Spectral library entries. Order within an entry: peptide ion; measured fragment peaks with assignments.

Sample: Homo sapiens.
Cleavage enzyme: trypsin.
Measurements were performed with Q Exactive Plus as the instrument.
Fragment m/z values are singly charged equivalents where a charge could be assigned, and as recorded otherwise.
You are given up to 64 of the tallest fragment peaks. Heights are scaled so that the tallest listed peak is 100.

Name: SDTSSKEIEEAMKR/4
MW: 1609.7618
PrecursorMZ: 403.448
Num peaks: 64
102.055 9 imm E
104.053 3 imm M
115.050 8
129.065 3
129.102 14
131.081 20
136.075 3
141.065 4
144.065 3
157.012 3
157.060 28
159.076 8
161.092 4 int. TS-CO
175.071 18 a2
175.118 17 y1
185.080 4
189.087 11 int. TS
197.128 36
203.066 15 b2
215.138 38 int. EI-CO
217.081 4 int. DT
225.123 17 int. EI-H2O
243.133 9 int. EI
259.153 3
303.213 4 y2
306.159 46
365.181 15
383.191 13
405.227 50
434.254 9 y3
436.254 8
437.218 3
464.243 11
474.269 5
496.574 3
503.756 3
505.286 16
505.289 13 y4
506.276 12
545.284 33
563.295 100
616.322 8 y5-H2O
634.334 22 y5
658.368 4
676.379 3
745.365 7 y6-H2O
763.373 13 y6
769.400 26
876.456 11 y7
987.490 5 y8-H2O
1005.493 4 y8
1133.596 8 y9
1202.609 3 y10-H2O
1220.626 27 y10
1289.647 9 y11-H2O
1307.658 53 y11
1346.666 4
1391.692 6
1408.706 81 y12
1488.699 5
1505.725 40 y13-H2O
1523.731 37 y13
1574.744 7
1592.753 21
Assignment confidence: high, 99%

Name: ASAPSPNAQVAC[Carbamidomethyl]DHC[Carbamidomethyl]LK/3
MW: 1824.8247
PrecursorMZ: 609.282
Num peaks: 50
101.071 1 imm Q
129.102 2 y1-H2O
131.082 6 a2
141.066 9 b2-H2O
141.102 2 int. AP-CO
147.113 3 y1
157.097 7 int. PS-CO
158.687 2
159.076 6 b2
167.081 7 int. PS-H2O
169.097 1 int. AP
185.093 9 int. PS
185.128 2
212.103 21 b3-H2O
239.095 2
256.165 1
283.141 3 int. PNA
355.068 7
411.197 2 int. PNAQ
452.191 1 y7++
467.221 1 int. PSPNA
494.558 1
500.561 2
510.271 1
515.732 2
557.284 4 y4
559.797 1
562.262 2
595.281 3 int. PSPNAQ
599.788 2
600.304 1
634.731 1
658.298 2 y11++
751.335 3
755.333 1
832.344 5 y6
861.432 10
903.379 12 y7
962.478 3
1002.453 5 y8
1130.505 1 y9
1200.553 2
1201.548 2 y10
1394.615 4
1412.640 96 y12
1481.655 2 y13-H2O
1499.674 26 y13
1578.697 8
1596.724 100 y14
1667.754 17 y15
Assignment confidence: high, 99%

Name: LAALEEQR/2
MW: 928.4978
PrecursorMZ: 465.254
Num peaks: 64
102.055 12 imm E
103.055 3
110.072 25
119.082 7
120.081 100
129.102 38
130.086 3
136.076 11
147.113 7
157.134 43 a2
158.561 5
175.119 18 y1
183.149 3
185.128 49 b2
185.165 10
186.123 3
191.118 19
197.128 3
211.145 5
215.138 9
219.112 11
221.103 3
223.155 5
230.114 10
237.139 3
249.098 9
251.151 6
256.165 18 b3
267.109 14
287.642 8
303.177 7 y2
338.145 12
360.029 3
361.027 9
362.027 11
380.194 3
385.844 5
387.270 3
432.087 14
432.221 12 y3
456.759 12
463.244 4
501.267 3
518.310 8
547.246 6
561.261 37 y4
574.350 6
588.293 15
592.283 4
595.320 3
674.346 30 y5
701.393 21
717.331 7
719.377 4
745.383 87 y6
794.342 49
816.425 82 y7
828.372 4
907.428 27
929.521 8
1044.488 38
1155.518 16
1173.528 17
1244.569 53
Assignment confidence: high, 99%

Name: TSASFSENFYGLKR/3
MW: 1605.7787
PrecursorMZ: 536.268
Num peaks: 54
110.071 1
116.071 6
120.081 14 imm F
129.102 2
131.081 1 int. SA-CO
136.076 2 imm Y
143.081 2
149.045 4
158.702 1
158.713 1
159.076 2 int. SA
161.092 21 a2
167.055 12
171.076 14 b2-H2O
175.119 6 y1
178.054 2
189.087 16 b2
207.113 8 int. SF-CO
216.028 2
223.062 3
229.100 2
235.107 7 int. SF
239.095 6
242.113 9 b3-H2O
281.051 10
288.132 1
299.061 100
343.207 1
344.975 4
359.029 11
409.701 2
415.035 36
433.168 1
449.253 2 y7++
473.318 8 y4
503.106 21
504.764 2 y8-H2O++
515.587 2
519.138 1
634.783 1
634.887 1
636.378 11 y5
665.828 3 y11-NH3++
709.852 16 y12++
710.359 20 y12++ M+1
783.444 3 y6
897.484 5 y7
1026.523 2 y8
1072.534 9
1113.566 35 y9
1260.614 2
1260.633 24 y10
1347.668 34 y11
1505.728 11 y13
Assignment confidence: high, 99%